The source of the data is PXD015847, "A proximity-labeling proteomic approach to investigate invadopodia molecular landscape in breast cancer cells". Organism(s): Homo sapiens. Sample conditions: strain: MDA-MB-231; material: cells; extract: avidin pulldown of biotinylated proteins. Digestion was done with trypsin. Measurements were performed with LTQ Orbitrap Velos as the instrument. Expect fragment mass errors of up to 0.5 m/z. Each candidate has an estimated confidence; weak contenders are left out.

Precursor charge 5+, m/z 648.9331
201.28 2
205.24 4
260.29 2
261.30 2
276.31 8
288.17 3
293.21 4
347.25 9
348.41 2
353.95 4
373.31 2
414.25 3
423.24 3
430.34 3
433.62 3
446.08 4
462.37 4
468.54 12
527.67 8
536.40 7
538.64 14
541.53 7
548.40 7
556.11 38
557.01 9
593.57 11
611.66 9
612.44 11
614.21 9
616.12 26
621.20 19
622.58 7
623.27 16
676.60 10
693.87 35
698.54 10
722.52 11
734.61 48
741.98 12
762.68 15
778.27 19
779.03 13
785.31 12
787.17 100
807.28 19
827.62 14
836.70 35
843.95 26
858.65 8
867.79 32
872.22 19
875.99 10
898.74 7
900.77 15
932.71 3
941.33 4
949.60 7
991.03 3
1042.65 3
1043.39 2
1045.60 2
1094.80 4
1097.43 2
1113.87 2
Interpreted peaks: -
Best match: unassigned
Measured neutral mass: 3239.629 Da